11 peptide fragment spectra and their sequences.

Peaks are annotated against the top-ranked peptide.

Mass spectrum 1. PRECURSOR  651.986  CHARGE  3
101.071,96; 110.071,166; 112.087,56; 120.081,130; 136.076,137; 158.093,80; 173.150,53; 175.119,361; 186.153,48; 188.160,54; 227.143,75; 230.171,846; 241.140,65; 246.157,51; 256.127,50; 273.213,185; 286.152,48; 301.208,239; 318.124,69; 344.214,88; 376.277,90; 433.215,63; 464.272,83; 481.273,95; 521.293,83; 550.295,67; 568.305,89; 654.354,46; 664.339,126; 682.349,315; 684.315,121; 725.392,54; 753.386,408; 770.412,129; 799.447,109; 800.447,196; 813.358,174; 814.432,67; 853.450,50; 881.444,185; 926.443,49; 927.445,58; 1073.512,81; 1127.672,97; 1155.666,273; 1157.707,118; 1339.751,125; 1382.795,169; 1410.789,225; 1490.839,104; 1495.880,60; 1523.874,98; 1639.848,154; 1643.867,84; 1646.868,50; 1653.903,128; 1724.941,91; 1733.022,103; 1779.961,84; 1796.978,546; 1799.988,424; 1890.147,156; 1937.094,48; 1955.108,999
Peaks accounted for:
101.071,Imm-Q
110.071,Imm-H
112.087,Imm-R-NH3
120.081,Imm-F
136.076,Imm-Y
158.093,y1-NH3
175.119,y1
230.171,whole tag
241.140,b2^2+
318.124,y2-NH3
344.214,b1
481.273,b2
550.295,b3-H2O
568.305,b3
654.354,a4
664.339,b4-H2O
682.349,b4
684.315,y5
725.392,a5
753.386,b5
813.358,y6
853.450,a6
881.444,b6
926.443,y7
927.445,y7 iso1
1073.512,y8
Peptide call: (tmt)-NHSNAQFIESYVC(cam)R, secure, 99%
Bonds covered: 10 of 13 | Measured neutral mass: 1952.936 Da

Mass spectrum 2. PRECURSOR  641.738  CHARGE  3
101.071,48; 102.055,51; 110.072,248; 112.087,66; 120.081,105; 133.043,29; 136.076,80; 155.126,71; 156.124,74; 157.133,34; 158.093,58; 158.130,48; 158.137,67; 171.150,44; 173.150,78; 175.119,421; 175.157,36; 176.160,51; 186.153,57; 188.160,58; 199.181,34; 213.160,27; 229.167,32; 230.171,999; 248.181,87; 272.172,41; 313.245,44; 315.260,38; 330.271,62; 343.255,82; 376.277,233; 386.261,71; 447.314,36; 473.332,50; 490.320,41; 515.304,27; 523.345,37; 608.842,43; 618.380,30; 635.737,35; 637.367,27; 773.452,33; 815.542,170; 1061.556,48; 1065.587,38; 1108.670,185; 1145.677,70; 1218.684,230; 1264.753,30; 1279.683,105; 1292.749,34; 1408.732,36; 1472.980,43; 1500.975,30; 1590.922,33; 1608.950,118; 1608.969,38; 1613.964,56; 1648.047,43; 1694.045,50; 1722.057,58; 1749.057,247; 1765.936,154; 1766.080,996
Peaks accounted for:
112.087,Imm-R-NH3
120.081,Imm-F
158.093,y1-NH3
175.119,y1
230.171,whole tag
315.260,a1
343.255,b1
635.737,precursor-H2O^3+
637.367,y5
815.542,b3
1108.670,y7
1472.980,a7
1500.975,b7
1648.047,b8
Peptide call: (tmt)-LK(tmt)DK(tmt)NTLFTR, secure, 99%
Bonds covered: 6 of 9 | Measured neutral mass: 1922.192 Da

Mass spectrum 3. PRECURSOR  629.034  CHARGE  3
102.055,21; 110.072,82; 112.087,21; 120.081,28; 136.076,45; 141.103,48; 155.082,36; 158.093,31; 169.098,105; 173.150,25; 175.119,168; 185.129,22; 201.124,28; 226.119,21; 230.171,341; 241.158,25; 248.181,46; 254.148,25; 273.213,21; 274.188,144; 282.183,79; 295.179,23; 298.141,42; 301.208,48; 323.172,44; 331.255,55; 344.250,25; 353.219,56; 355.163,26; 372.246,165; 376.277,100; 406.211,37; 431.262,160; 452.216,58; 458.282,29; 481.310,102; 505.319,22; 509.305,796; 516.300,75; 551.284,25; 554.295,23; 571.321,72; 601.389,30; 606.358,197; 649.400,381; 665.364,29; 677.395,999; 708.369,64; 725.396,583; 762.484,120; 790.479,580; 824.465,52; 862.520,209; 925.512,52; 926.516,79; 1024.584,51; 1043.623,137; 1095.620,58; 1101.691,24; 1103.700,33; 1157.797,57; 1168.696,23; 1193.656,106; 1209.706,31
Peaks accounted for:
102.055,Imm-E
110.072,Imm-H
112.087,Imm-R-NH3
141.103,internal PA-CO
155.082,internal PG
158.093,y1-NH3
169.098,internal PA
175.119,y1
185.129,internal AL
201.124,internal VT
226.119,internal GPA
230.171,whole tag
254.148,internal VPG
273.213,a1
274.188,y2
282.183,internal PAL
298.141,internal PAE
301.208,b1
323.172,internal PGPA
344.250,a2
353.219,internal PALA
355.163,internal GPAE
372.246,b2
431.262,b7^2+
452.216,internal PGPAE
481.310,a3
509.305,b3
551.284,internal PGPAEV
554.295,y5-NH3
571.321,y5
606.358,b4
649.400,a5
677.395,b5
708.369,y7-NH3
725.396,y7
762.484,a6
790.479,b6
824.465,y8
925.512,y9
1024.584,y10
1043.623,b9-H2O
1095.620,y11
Peptide call: (tmt)-AAHPALAVTVPGPAEVR, secure, 99%
Bonds covered: 13 of 16 | Measured neutral mass: 1884.080 Da

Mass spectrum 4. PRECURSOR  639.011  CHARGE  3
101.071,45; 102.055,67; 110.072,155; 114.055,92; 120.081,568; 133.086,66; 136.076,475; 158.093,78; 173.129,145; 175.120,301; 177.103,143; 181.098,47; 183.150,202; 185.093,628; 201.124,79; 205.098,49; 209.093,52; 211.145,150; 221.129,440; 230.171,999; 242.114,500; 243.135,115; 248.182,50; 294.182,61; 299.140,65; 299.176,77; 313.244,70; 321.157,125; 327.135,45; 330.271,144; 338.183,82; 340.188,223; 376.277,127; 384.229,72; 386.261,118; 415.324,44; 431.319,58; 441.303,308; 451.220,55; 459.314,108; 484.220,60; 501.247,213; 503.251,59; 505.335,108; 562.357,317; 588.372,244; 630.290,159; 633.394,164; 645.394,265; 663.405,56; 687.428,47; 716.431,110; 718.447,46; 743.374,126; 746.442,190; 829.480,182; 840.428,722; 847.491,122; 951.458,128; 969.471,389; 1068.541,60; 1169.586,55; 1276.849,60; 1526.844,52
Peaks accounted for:
102.055,Imm-E
114.055,b1
120.081,Imm-F
136.076,Imm-Y
158.093,y1-NH3
173.129,internal TV-CO
175.120,y1
177.103,internal GF-CO
183.150,internal PL-CO
185.093,b2
201.124,internal TV
205.098,internal GF
211.145,internal PL
230.171,whole tag
242.114,b3
243.135,internal LE
299.140,internal YY-CO
321.157,y2-NH3
327.135,internal YY
338.183,y2
340.188,internal EPL
431.319,internal K(tmt)T-CO
441.303,internal K(tmt)T-H2O
459.314,internal K(tmt)T
484.220,y3-NH3
501.247,y3
503.251,internal PLEY
505.335,internal FK(tmt)
562.357,internal GFK(tmt)
630.290,y4
633.394,internal AGFK(tmt)
663.405,internal GFK(tmt)T
687.428,internal K(tmt)TVE
718.447,a5
743.374,y5
746.442,b5
829.480,b6-H2O
840.428,y6
847.491,b6
951.458,y7-H2O
969.471,y7
1068.541,y8
1169.586,y9
1526.844,y10
Peptide call: (ac)-AAGFK(tmt)TVEPLEYYR, secure, 99%
Bonds covered: 13 of 13 | Measured neutral mass: 1914.011 Da

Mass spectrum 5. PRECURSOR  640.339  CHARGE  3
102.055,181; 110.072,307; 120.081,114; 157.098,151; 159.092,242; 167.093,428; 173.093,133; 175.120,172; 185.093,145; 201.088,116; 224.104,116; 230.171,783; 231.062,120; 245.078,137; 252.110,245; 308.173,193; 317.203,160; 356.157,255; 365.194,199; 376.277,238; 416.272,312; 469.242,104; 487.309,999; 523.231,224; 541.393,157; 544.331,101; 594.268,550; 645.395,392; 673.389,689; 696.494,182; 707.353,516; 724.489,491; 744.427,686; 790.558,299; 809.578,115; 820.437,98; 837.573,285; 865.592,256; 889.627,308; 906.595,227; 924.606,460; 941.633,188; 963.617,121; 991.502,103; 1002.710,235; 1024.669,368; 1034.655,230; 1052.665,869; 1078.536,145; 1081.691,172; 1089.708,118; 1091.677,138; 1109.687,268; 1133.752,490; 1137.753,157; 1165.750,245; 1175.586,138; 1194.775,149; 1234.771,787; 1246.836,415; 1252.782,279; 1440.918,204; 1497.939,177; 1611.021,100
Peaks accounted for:
159.092,Imm-W
175.120,y1
230.171,whole tag
317.203,b1
356.157,internal PSGN
416.272,b2
469.242,internal PSGNL
487.309,b3
523.231,y4
594.268,y5
645.395,a4
673.389,b4
707.353,y6
744.427,b5
820.437,y7
991.502,y9
1078.536,y10
1175.586,y11
Peptide call: (tmt)-SVAWAPSGNLLATC(cam)SR, secure, 99%
Bonds covered: 12 of 15 | Measured neutral mass: 1917.995 Da

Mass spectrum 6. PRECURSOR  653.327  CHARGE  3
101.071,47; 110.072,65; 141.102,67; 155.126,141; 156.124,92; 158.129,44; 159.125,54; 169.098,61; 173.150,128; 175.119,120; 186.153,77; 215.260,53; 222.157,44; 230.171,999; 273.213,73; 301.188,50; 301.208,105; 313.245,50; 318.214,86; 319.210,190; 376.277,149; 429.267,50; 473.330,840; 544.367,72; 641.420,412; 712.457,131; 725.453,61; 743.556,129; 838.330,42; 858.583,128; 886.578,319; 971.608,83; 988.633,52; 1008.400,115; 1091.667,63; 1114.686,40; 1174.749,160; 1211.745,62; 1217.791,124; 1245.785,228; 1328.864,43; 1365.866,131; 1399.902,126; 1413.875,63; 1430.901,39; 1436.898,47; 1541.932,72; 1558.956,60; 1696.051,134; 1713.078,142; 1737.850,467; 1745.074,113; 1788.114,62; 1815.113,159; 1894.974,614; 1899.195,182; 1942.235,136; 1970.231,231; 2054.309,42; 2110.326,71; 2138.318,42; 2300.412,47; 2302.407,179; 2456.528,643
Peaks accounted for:
175.119,y1
230.171,whole tag
273.213,a1
301.208,b1
743.556,a3
838.330,y7
858.583,a4
886.578,b4
1008.400,y9-CH4SO
Peptide call: (tmt)-AK(tmt)IDM(ox)SSNNGC(cam)MR, probable, 85% or other, outside chance, 15%
Bonds covered: 4 of 12 | Measured neutral mass: 1956.959 Da

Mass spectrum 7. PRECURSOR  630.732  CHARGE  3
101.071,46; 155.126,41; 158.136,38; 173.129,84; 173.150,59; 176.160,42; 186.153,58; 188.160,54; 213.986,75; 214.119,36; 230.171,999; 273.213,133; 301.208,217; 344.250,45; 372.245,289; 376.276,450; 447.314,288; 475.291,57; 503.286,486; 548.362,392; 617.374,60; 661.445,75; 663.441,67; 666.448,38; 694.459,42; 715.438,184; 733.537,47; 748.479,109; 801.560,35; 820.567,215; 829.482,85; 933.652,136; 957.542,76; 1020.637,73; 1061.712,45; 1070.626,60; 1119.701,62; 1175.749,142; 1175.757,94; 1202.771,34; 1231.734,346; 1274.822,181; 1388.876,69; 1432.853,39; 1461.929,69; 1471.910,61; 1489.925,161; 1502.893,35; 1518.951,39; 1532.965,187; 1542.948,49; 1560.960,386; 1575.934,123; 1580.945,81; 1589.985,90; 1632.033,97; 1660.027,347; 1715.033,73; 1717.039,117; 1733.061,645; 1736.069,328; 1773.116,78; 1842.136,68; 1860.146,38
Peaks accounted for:
101.071,Imm-Q
230.171,whole tag
273.213,a1
301.208,b1
344.250,a2
372.245,b2
376.276,y1
475.291,a3
503.286,b3
694.459,y8^2+
715.438,b5
733.537,y2
820.567,y3
829.482,b6
933.652,y4
957.542,b7
1061.712,y5
1070.626,b8
1175.749,y6
1274.822,y7
1518.951,y9
1589.985,y10
Peptide call: (tmt)-AAMIVNQLSK(tmt)K(tmt), secure, 99%
Bonds covered: 10 of 10 | Measured neutral mass: 1889.174 Da

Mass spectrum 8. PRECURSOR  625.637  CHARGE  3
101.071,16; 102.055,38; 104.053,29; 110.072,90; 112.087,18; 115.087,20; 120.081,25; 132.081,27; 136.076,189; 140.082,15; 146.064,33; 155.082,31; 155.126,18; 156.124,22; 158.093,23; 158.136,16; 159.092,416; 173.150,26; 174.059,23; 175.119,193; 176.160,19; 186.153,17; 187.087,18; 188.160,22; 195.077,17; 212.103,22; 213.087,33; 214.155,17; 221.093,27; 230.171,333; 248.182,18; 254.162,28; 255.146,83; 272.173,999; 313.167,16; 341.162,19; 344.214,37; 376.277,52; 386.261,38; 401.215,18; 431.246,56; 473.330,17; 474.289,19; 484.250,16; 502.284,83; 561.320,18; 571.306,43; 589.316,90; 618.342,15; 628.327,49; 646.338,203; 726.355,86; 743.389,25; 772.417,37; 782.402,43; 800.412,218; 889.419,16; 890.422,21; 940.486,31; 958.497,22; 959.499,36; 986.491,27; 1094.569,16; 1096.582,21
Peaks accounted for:
112.087,Imm-R-NH3
136.076,Imm-Y
155.082,internal GP
158.093,y1-NH3
159.092,Imm-W
175.119,y1
212.103,internal NP
213.087,internal PD
221.093,internal YG
230.171,whole tag
254.162,y2-H2O
255.146,y2-NH3
272.173,y2
341.162,internal PGW
344.214,b1
431.246,b2
474.289,a3
484.250,y4
502.284,b3
561.320,a4
571.306,b4-H2O
589.316,b4
618.342,a5
628.327,b5-H2O
646.338,b5
726.355,y7
743.389,b6
772.417,a7
782.402,b7-H2O
800.412,b7
889.419,y8
958.497,a8
986.491,b8
Peptide call: (tmt)-NSASGPGWYGANPDPR, secure, 99%
Bonds covered: 12 of 15 | Measured neutral mass: 1873.889 Da

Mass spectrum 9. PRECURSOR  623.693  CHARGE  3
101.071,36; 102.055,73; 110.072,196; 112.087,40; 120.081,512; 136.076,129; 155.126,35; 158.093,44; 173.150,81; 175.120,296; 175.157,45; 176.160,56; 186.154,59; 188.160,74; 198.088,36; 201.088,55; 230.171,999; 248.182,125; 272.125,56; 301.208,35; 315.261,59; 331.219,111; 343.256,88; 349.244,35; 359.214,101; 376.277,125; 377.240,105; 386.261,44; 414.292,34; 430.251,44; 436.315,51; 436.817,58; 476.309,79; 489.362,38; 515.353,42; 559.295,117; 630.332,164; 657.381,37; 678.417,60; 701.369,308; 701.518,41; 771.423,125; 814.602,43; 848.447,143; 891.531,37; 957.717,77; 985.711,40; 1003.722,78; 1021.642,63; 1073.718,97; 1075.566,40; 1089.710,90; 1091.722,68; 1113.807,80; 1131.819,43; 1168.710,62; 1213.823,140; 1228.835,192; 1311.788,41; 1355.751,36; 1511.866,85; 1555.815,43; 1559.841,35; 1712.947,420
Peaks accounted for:
102.055,Imm-E
112.087,Imm-R-NH3
120.081,Imm-F
136.076,Imm-Y
158.093,y1-NH3
175.120,y1
230.171,whole tag
272.125,internal AEA
331.219,a1
359.214,b1
430.251,b2
515.353,y2-NH3
559.295,b3
630.332,b4
678.417,y3-NH3
701.369,b5
891.531,y5-NH3
1021.642,y6
1075.566,b8
1168.710,y7
Peptide call: (tmt)-EAEAAFLNVYK(tmt)R, secure, 99%
Bonds covered: 8 of 11 | Measured neutral mass: 1868.057 Da

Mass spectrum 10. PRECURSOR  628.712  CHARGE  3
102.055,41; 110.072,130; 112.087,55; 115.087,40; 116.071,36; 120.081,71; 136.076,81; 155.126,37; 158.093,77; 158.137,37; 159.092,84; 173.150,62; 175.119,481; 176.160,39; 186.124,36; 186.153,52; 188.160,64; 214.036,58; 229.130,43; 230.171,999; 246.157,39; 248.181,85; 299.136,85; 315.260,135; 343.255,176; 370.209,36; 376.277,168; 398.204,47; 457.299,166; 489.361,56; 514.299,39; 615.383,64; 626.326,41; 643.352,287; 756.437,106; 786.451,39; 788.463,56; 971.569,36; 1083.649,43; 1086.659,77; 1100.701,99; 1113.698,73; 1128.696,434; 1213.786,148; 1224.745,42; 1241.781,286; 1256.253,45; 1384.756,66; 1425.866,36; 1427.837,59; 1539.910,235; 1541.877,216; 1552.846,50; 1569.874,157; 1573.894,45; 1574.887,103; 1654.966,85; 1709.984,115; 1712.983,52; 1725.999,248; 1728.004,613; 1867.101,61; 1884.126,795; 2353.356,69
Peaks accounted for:
112.087,Imm-R-NH3
158.093,y1-NH3
159.092,Imm-W
175.119,y1
229.130,y2-NH3
230.171,whole tag
246.157,y2
299.136,internal PSN
315.260,a1
343.255,b1
370.209,y7-NH3^2+
398.204,internal PSNV
457.299,b2
615.383,a3
626.326,y6-NH3
643.352,y6
756.437,y7
786.451,internal NWQK(tmt)
1100.701,a5
1113.698,y8
1128.696,b5
1213.786,a6
1224.745,b6-NH3
1241.781,b6
1425.866,b8
1427.837,y10
1539.910,b9
1541.877,y11
1884.126,precursor
Peptide call: (tmt)-LNWQK(tmt)LPSNVAR, secure, 99%
Bonds covered: 9 of 11 | Measured neutral mass: 1883.114 Da

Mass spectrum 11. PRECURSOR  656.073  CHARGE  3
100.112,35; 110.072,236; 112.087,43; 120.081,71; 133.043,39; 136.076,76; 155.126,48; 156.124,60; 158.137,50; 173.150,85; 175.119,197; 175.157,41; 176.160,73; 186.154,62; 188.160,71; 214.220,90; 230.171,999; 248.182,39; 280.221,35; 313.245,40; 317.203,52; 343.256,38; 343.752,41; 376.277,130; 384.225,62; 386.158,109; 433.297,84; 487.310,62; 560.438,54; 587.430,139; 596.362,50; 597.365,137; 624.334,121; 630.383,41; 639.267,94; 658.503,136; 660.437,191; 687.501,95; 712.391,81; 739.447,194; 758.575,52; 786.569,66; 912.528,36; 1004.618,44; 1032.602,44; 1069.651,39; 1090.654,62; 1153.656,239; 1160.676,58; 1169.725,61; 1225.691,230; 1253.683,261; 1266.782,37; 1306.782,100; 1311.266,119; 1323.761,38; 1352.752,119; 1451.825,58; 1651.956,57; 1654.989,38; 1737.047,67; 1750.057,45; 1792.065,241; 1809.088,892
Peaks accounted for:
112.087,Imm-R-NH3
120.081,Imm-F
175.119,y1
230.171,whole tag
317.203,b1
660.437,y3
1032.602,y7
1306.782,b8
Peptide call: (tmt)-SFLK(tmt)GLSDK(tmt)QR, probable, 90%
Bonds covered: 4 of 10 | Measured neutral mass: 1965.197 Da

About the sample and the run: In terms of species, the sample is from Homo sapiens. Human iPSC-derived alveolar epithelial type 2 cells (iAEC2s) engineered with a doxycycline-inducible oncogenic KRAS G12D cassette were used to model the earliest events of lung adenocarcinoma initiation. Dox-exposed and vehicle-exposed cells were compared by TMT-labelled deep proteomics and phosphoproteomics; all eight samples were pooled in one TMT set, so every run holds both conditions. The peptides result from digestion with trypsin. Instrument = Q Exactive HF-X. The peak lists were processed by MaxQuant, which moves fragments of known charge to their 1+ m/z.